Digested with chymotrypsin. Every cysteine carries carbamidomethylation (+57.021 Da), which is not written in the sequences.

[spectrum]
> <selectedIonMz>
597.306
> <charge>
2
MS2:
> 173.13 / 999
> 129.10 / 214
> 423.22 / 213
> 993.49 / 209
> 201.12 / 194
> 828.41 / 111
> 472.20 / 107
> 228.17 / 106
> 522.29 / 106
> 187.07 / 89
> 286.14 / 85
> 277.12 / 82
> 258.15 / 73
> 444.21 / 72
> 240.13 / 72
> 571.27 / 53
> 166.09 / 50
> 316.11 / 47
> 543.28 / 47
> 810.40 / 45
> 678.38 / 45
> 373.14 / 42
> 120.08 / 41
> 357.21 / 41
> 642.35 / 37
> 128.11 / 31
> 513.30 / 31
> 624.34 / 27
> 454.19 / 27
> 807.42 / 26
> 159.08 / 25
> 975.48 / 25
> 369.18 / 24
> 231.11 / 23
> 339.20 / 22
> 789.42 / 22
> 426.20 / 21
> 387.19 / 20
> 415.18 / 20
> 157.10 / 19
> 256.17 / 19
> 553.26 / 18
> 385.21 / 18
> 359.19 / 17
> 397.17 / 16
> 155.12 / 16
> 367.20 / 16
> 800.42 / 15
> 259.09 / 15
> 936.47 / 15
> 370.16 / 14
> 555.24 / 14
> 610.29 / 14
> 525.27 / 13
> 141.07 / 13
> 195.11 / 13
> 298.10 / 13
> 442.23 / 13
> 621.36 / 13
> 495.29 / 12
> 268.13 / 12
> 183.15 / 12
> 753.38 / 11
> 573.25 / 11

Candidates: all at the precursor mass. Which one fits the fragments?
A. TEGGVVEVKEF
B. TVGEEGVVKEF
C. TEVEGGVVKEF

(B)

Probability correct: 0.99
Annotation: y1 at 166.09, y3 at 423.22, y4 at 522.29, y5 at 621.36, y6 at 678.38, y7 at 807.42, y8 at 936.47, y9 at 993.49, b2 at 201.12, b3 at 258.15, b4 at 387.19, b6 at 573.25, y2-H2O at 277.12, y7-H2O at 789.42, y9-H2O at 975.48, b3-H2O at 240.13, b4-H2O at 369.18, b6-H2O at 555.24, b8-H2O at 753.38, a2 at 173.13, a4 at 359.19, internal VG-CO at 129.10, internal VG at 157.10, internal GE-CO at 159.08, internal GE at 187.07, internal VK at 228.17, internal GVV at 256.17, internal EE at 259.09, internal VGE-H2O at 268.13, internal VGE at 286.14, internal GEE-H2O at 298.10, internal GEE at 316.11, internal VKE-H2O at 339.20, internal VKE at 357.21, internal GEEG at 373.14, internal EGVV at 385.21, internal VGEE at 415.18, F immonium at 120.08